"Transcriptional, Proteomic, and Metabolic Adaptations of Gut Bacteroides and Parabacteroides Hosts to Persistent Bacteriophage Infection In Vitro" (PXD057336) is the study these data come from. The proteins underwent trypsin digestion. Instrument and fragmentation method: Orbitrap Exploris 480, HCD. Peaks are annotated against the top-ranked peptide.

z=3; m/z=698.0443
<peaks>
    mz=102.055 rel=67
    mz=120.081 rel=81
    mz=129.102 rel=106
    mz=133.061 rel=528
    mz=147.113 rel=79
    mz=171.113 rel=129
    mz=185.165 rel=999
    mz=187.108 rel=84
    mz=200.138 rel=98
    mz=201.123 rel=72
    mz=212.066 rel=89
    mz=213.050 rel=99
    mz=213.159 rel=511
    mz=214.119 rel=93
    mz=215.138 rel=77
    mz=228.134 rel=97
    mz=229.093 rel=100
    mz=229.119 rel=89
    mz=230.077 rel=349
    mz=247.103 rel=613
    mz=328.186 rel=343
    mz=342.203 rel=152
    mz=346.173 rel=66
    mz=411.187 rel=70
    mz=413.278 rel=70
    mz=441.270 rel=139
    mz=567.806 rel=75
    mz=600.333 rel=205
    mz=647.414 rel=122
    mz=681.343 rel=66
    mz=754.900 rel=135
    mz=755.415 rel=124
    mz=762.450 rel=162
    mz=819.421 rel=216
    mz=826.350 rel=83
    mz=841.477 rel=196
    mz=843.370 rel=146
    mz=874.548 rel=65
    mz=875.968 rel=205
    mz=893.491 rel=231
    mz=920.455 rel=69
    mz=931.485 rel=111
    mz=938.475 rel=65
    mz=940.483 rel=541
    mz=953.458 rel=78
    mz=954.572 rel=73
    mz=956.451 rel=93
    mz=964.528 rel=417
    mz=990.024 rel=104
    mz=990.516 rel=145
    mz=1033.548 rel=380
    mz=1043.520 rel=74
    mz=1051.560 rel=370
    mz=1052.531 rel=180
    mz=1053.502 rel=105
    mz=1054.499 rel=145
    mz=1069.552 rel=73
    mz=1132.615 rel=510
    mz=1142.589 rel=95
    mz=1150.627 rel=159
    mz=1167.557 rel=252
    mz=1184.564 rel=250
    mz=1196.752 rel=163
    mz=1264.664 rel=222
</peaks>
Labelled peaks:
y1 +K: 147.113
y14++: 754.900
y15++ +E: 819.421
y16++ +L: 875.968
y17++ +E: 940.483
y18++ +V: 990.024
b2 +IV: 213.159
b3 +E: 342.203
y1-H2O: 129.102
y2-H2O: 200.138
y2-NH3: 201.123
y17-H2O++: 931.485
a2: 185.165
Imm-E: 102.055
Imm-F: 120.081
Match: IVELELTADEKEKFAASAK
Probability: 90%
Also possible: none close
PTMs: none | Monoisotopic mass: 2091.1100 Da | Precursor mass error: +0.5 ppm | Matched intensity: 29% | Bonds covered: 6 of 18 | From protein: Malate dehydrogenase (mdh, A0A412NWD7) | Order not fixed by the main ion series: L6-A18
Probable second peptide in the scan: VLDLIAHMASVNN/2 at m/z 698.87, with y1 133.061, y2 247.103, b3 328.186, y3 346.173, b4 441.270, b7 762.450, b8 893.491, b9 964.528, b10 1051.560, y10 1069.552, b11 1150.627, y11 1184.564, b12 1264.664